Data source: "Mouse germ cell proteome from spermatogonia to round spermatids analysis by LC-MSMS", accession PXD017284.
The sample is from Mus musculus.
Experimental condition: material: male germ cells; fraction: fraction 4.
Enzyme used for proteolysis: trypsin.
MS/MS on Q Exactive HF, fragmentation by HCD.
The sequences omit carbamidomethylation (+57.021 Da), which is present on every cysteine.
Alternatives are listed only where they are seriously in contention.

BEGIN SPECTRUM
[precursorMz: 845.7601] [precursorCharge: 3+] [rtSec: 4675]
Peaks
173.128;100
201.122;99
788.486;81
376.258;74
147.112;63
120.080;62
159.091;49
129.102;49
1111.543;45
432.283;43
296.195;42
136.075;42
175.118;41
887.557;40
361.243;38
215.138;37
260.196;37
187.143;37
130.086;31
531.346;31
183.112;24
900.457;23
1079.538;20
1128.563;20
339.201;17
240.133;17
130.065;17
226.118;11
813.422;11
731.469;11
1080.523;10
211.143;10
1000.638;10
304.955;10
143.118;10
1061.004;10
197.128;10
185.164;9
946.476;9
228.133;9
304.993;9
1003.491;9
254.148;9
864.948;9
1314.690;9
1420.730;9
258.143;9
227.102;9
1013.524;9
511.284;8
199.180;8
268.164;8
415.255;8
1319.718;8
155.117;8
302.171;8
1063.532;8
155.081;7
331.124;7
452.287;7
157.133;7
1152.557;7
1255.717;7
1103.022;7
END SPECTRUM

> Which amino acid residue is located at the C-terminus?
Lysine (K)

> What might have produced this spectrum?
LSITDNYGNHTGM[Oxidation]DLVGTVVATIK
Conf.: 99%

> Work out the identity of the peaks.
| m/z | ion |
|---|---|
| 147.112 | y1 +K |
| 260.196 | y2 +I |
| 361.243 | y3 +T |
| 432.283 | y4 +A |
| 531.346 | y5 +V |
| 731.469 | y7 +TV |
| 788.486 | y8 +G |
| 887.557 | y9 +V |
| 1000.638 | y10 +L |
| 1319.718 | y13 +GM[Oxidation]D |
| 864.948 | y17^2 |
| 946.476 | y18^2 +Y |
| 1003.491 | y19^2 +N |
| 1061.004 | y20^2 +D |
| 1111.543 | y21^2 +T |
| 201.122 | b2 +LS |
| 415.255 | b4 +IT |
| 129.102 | y1-H2O |
| 130.086 | y1-NH3 |
| 1255.717 | y13-CH4SO |
| 1079.538 | y21-CH4SO^2 |
| 1103.022 | y21-NH3^2 |
| 183.112 | b2-H2O |
| 296.195 | b3-H2O |
| 173.128 | a2 |
| 187.143 | internal IT-CO |
| 197.128 | internal IT-H2O |
| 215.138 | internal IT |
| 240.133 | internal VGT-H2O |
| 258.143 | internal VGT |
| 302.171 | internal SIT |
| 331.124 | internal TDN |
| 136.075 | imm(Y) |

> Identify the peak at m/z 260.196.
m/z 260.196 is y2: the last 2 residues (IK), charge 1+.

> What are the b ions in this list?
b2 and b4.

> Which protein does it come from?
Structural maintenance of chromosomes flexible hinge domain-containing protein 1 (Smchd1, Q6P5D8), residues 1520 to 1543.

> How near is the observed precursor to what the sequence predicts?
The m/z calculates to 845.7635, so the error is -4.0 ppm.